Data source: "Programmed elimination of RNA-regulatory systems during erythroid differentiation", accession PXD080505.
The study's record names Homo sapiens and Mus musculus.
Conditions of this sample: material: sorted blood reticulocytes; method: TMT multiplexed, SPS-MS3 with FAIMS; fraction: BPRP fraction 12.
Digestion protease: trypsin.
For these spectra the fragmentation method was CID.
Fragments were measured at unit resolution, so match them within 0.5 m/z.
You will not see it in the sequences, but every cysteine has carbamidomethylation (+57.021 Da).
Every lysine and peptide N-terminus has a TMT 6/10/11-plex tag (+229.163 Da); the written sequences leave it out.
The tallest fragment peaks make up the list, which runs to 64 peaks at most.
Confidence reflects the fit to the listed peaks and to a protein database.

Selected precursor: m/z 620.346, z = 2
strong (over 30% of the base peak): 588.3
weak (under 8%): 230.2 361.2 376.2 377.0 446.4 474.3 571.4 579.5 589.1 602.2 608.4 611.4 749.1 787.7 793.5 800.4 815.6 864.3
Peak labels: y(1) +K = 376.2, b(2) +ML = 474.3, b(6) = 864.3, precursor-H2O++ = 611.4
Proposed peptide: MLGAM[Oxidation]DK, 70%; or AMGIM[Oxidation]DK, 15%
Different peptides fit this precursor.
Precursor neutral mass: 1238.677 Da